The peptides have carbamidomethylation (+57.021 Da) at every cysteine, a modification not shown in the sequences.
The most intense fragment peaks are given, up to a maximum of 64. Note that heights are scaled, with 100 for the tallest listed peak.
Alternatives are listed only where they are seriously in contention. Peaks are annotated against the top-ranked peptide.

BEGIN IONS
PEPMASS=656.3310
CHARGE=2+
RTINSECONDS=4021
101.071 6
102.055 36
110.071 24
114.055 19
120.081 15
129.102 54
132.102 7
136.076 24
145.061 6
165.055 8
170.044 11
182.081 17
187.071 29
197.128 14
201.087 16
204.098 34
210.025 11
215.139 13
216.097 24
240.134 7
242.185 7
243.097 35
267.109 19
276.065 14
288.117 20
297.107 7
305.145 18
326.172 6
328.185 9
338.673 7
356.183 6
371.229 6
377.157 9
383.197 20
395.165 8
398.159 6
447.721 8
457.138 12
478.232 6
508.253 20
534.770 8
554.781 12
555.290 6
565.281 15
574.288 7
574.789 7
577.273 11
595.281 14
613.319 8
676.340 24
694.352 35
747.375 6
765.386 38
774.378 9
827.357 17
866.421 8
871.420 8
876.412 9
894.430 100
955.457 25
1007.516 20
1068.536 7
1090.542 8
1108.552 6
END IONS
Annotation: 204.098 = y2+ +NA; 305.145 = y3+ +T; 267.109 = b2+ +HE; 395.165 = b3+ +Q; 508.253 = b4+ +L; 595.281 = b5+ +S; 694.352 = b6+ +V; 765.386 = b7+ +A; 383.197 = b7++; 894.430 = b8+ +E; 447.721 = b8++; 1007.516 = b9+ +I; 1108.552 = b10+ +T; 554.781 = b10++; 187.071 = y2-NH3+; 288.117 = y3-NH3+; 377.157 = b3-H2O+; 577.273 = b5-H2O+; 676.340 = b6-H2O+; 338.673 = b6-H2O++; 747.375 = b7-H2O+; 876.412 = b8-H2O+; 1090.542 = b10-H2O+; 197.128 = int IT-H2O; 201.087 = int AE; 215.139 = int IT; 216.097 = int TN; 371.229 = int LSVA; 101.071 = imm. Q; 102.055 = imm. E; 110.071 = imm. H
Proposed sequence: HEQLSVAEITNA, 0.99
Formula: C55H90N16O21; Calculated mass: 1310.6466 Da; Intensity explained: 60%; Bonds covered: 9 of 11; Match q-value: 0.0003; Measured neutral mass: 1310.647 Da; Termini: one end was not made by the enzyme

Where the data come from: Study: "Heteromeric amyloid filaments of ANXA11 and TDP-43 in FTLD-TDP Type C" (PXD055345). The sample is from Homo sapiens. Recorded for this sample: material: prefrontal cortex, sarkosyl-insoluble filament extract; clinical group: FTLD-TDP type C; extract: sarkosyl-insoluble, chymotrypsin digest; fraction: 1. Digestion was done with chymotrypsin. Spectra from Q Exactive Plus, fragmentation method HCD.